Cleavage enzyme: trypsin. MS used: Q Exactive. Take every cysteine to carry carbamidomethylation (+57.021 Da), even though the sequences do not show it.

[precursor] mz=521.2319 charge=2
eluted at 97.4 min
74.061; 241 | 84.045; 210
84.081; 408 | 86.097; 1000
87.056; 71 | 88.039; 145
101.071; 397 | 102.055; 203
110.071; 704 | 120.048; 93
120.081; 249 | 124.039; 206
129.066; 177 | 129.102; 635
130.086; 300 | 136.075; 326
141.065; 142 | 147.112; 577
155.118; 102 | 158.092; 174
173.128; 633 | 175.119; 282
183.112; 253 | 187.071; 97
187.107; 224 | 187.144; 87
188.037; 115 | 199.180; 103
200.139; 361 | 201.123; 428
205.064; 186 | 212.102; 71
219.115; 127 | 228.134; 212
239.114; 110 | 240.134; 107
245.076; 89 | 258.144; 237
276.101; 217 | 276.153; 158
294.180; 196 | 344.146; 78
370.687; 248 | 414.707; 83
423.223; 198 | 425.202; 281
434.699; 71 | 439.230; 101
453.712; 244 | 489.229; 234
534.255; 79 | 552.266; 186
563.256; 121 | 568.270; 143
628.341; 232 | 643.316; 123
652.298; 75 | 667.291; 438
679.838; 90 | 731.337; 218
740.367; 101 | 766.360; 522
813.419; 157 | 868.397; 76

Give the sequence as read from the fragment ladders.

Since the precursor at m/z 521.2319 has charge 2+, its neutral mass is 1040.449 Da.

The y-ion series, read from the C-terminus, with a start of 19.018 (water plus a proton):
y1 147.112: +128.094 = K
y2 276.153: +129.041 = E
y3 423.223: +147.070 = F
y4 552.266: +129.043 = E
y5 667.291: +115.025 = D
y6 766.360: +99.069 = V
MH+ minus the last y ion: 275.10 = a gap (could be M(+15.99) + Q, in either order)

Stepping through the b ions from the N-terminus, beginning from a proton (1.007):
b? 129.066: +128.059 = a gap (could be Q, or A + G, in either order)
b? 276.101: +147.035 = M(+15.99)

Result: [128.059 Da]M(+15.99)VDEFEK, incomplete where a mass is shown.

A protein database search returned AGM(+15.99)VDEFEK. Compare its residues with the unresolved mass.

128.059 Da is AG, whose residues add up to 128.059.
Peptide mass: 1040.448 Da (calculated).

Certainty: 99%
Assigned peaks: 84.05 imm E-H2O | 84.08 imm K-NH3 | 88.04 imm D | 101.07 a2 | 102.06 imm E | 120.08 imm F | 129.07 b2 | 129.10 y1-H2O | 130.09 y1-NH3 | 147.11 y1 | 212.10 b3-CH4SO | 258.14 y2-H2O | 276.10 b3 | 276.15 y2 | 344.15 internal VDE | 423.22 y3 | 489.23 precursor-CH4SO^2+ | 534.26 y4-H2O | 552.27 y4 | 667.29 y5 | 766.36 y6